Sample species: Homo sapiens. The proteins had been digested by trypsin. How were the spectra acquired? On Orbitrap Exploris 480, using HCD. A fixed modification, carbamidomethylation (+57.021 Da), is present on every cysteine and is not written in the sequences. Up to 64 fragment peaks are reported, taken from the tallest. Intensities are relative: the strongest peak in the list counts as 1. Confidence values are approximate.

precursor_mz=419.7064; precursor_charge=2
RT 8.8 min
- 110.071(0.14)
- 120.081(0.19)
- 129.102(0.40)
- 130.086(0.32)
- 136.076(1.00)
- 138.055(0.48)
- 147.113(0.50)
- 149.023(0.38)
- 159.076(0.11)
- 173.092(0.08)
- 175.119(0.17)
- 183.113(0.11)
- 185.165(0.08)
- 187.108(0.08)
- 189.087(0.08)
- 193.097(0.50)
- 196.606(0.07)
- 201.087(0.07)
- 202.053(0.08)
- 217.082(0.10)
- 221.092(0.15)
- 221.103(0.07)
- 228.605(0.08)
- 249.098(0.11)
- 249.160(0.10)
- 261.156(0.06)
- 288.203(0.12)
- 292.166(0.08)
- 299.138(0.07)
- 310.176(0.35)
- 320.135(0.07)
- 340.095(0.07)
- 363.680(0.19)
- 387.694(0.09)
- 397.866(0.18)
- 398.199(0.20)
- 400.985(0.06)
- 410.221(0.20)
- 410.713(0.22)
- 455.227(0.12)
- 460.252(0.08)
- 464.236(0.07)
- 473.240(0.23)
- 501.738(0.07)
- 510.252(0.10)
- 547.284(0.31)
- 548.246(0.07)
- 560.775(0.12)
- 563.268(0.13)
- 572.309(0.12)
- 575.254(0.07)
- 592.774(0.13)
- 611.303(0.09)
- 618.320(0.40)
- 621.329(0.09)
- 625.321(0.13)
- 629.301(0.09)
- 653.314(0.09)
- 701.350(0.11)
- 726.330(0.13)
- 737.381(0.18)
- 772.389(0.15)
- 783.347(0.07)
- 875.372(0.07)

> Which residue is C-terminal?
It is arginine (R).

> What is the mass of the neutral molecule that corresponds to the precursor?
Neutral mass: 837.398 Da; formula: (m/z − 1.00728) × 2.

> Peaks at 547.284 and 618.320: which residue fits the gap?
They sit 71.036 apart, and that matches alanine (A) (residue mass 71.037).

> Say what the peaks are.
- 175.119: y1
- 460.252: y4
- 547.284: y5
- 618.320: y6
- 221.092: b2
- 193.097: a2
- 136.076: immonium Y

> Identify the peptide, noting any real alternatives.
GYASGVER
Posterior probability: 98%
Probable co-eluting peptide: AM[+15.9949]QHAEVYYK, charge 3, m/z 419.20; its peaks: y1 147.113, y2 310.176, y3 473.240, y4 572.309, y5 701.350, y6 772.389, b7 783.347